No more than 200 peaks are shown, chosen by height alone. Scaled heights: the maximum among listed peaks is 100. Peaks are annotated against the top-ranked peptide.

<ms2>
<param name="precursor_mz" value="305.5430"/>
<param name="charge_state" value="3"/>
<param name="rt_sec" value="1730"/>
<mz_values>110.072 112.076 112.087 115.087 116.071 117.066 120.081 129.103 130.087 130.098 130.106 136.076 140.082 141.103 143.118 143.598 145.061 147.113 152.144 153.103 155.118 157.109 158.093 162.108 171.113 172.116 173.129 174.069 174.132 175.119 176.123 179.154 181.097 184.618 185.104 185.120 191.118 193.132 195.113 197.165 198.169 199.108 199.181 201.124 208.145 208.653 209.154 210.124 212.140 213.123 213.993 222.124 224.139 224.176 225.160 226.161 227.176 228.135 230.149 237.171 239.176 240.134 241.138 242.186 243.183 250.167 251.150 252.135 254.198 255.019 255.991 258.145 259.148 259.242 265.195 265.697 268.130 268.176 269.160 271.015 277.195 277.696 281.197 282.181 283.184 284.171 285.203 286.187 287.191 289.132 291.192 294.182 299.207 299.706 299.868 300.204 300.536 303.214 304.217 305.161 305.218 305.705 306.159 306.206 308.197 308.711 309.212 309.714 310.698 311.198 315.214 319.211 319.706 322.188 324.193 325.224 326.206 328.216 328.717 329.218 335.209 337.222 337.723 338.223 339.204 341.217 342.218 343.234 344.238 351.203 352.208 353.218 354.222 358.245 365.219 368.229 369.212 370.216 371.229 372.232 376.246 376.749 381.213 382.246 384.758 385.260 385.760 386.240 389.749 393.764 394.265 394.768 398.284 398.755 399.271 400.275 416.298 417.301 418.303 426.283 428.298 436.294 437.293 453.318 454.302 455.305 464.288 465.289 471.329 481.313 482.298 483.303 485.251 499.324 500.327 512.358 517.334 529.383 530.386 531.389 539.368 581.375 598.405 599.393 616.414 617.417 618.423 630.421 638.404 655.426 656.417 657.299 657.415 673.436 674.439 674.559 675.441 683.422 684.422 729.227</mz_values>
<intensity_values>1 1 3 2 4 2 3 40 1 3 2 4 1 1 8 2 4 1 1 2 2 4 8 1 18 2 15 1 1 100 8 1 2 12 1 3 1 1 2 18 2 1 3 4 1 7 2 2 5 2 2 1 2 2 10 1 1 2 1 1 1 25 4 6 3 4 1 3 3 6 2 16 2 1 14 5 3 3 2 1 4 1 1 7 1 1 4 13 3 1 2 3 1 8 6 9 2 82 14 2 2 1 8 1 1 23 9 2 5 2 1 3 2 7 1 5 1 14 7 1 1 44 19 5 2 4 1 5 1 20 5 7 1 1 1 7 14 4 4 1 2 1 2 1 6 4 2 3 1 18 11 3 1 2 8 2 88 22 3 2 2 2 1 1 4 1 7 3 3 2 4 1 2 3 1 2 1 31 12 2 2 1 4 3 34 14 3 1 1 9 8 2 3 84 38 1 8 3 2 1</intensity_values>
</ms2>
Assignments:
imm R-17 112.087
GS-28 internal 117.066
b3-18^2+ 141.103
LG-28 internal 143.118
y2-17^2+ 143.598
GS internal 145.061
y1-18 157.109
y1-17 158.093
LG internal 171.113
LG internal M+1 172.116
SL-28 internal 173.129
SL-28 internal M+1 174.132
y1 175.119
y1 M+1 176.123
b4-18^2+ 184.618
b4-18^2+ M+1 185.120
LL-28 internal 199.181
SL internal 201.124
y3^2+ 208.653
y3^2+ M+1 209.154
b2-18 224.176
b2-17 225.160
b2-17 M+1 226.161
LL internal 227.176
LGS-18 internal 240.134
LGS-18 internal M+1 241.138
b2 242.186
b5^2+ 250.167
LGS internal 258.145
LGS internal M+1 259.148
y4^2+ 265.195
y4^2+ M+1 265.697
b3-18 281.197
b3-17 282.181
b3-17 M+1 283.184
y2-18 285.203
y2-17 286.187
y2-17 M+1 287.191
b3 299.207
y5-18^2+ 299.706
parent-17^3+ 299.868
y2 303.214
y2 M+1 304.217
y2 M+2 305.218
y5^2+ 308.711
y5^2+ M+1 309.212
y5^2+ M+2 309.714
y6-18^2+ 328.216
y6-18^2+ M+1 328.717
y6-18^2+ M+2 329.218
y6^2+ 337.222
y6^2+ M+1 337.723
y6^2+ M+2 338.223
a4 358.245
b4-18 368.229
b4-17 369.212
b4-17 M+1 370.216
LGSL internal 371.229
LGSL internal M+1 372.232
y7-18^2+ 384.758
y7-18^2+ M+1 385.260
y7-18^2+ M+2 385.760
b4 386.240
y7^2+ 393.764
y7^2+ M+1 394.265
y7^2+ M+2 394.768
y3-17 399.271
y3-17 M+1 400.275
y3 416.298
y3 M+1 417.301
y3 M+2 418.303
a5 471.329
b5-18 481.313
b5-17 482.298
b5-17 M+1 483.303
b5 499.324
b5 M+1 500.327
y4-17 512.358
y4 529.383
y4 M+1 530.386
y4 M+2 531.389
y5-18 598.405
y5-17 599.393
y5 616.414
y5 M+1 617.417
y5 M+2 618.423
y6-18 655.426
y6 673.436
y6 M+1 674.439
y6 M+2 675.441
Sequence: KLGSLLKR
Estimated confidence: near certain, 99%
Modifications: none
Formula: C41H79N13O10
Mass error: -0.1 ppm
Intensity explained: 76%
Bonds covered: 7 of 7
Residues whose order the peaks leave open: none

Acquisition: The origin of the sample is Homo sapiens. The peptides come from proteins digested with trypsin. Fragment ions were generated by HCD.